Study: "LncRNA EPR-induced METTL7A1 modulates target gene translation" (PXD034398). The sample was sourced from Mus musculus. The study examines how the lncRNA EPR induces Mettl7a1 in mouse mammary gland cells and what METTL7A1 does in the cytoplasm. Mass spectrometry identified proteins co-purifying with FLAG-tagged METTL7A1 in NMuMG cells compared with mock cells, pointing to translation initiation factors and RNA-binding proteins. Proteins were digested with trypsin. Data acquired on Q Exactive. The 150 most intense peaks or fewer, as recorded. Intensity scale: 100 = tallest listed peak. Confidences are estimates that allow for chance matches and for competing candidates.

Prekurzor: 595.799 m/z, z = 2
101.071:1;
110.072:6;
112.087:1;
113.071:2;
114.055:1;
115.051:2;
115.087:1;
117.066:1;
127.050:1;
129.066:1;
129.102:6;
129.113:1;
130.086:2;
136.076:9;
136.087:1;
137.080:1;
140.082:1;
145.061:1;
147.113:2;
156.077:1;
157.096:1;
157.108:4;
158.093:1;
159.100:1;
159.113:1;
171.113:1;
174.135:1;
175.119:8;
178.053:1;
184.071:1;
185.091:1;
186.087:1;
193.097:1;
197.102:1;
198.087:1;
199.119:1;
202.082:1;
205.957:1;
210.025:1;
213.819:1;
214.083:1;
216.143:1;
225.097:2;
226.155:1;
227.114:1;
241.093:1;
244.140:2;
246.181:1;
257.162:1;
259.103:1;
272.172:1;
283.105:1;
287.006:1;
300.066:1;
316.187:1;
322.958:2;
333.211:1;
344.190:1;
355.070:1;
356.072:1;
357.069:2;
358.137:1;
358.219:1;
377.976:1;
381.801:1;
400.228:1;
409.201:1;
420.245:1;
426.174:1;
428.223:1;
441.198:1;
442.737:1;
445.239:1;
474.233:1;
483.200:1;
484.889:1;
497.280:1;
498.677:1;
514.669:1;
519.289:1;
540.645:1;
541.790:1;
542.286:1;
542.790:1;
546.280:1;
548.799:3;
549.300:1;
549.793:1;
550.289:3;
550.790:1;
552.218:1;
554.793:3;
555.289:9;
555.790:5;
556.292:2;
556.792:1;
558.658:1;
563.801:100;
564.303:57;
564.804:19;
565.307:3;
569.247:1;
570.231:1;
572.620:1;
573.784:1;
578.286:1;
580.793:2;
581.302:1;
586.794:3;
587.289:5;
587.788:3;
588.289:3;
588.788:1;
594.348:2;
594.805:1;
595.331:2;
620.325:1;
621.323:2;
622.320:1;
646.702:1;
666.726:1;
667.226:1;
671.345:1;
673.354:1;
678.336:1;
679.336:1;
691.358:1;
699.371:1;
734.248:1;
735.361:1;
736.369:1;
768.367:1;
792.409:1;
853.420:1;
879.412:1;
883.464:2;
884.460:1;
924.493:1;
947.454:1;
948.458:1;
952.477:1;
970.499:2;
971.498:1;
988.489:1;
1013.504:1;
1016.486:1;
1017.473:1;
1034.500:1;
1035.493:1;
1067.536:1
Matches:
1) RSPSPM(ox)GTSVR (confidence 0.60)
Labelled peaks:
563.801 prec-CH4SO++
564.303 prec-CH4SO++ isotope
564.804 prec-CH4SO++ 2nd isotope
175.119 y1+
587.289 prec-NH3++
157.108 y1-H2O+
588.289 prec-NH3++ 2nd isotope
565.307 prec-CH4SO++ 3rd isotope
586.794 prec-H2O++
587.788 prec-NH3++ isotope
970.499 y10-CH4SO+
883.464 y9-CH4SO+
244.140 b2+
112.087 immonium R-NH3
400.228 a4+
947.454 y9+
158.093 y1-NH3+
588.788 prec-NH3++ 3rd isotope
227.114 b2-NH3+
216.143 a2+
257.162 y2-NH3+
884.460 y9-CH4SO+ isotope
971.498 y10-CH4SO+ isotope
474.233 y9++
428.223 b4+
1034.500 y10+
988.489 a10+
445.239 y4-NH3+
1016.486 b10+
948.458 y9+ isotope
853.420 b9-CH4SO+
344.190 y3-NH3+
519.289 y5+
1017.473 y10-NH3+
129.113 a1+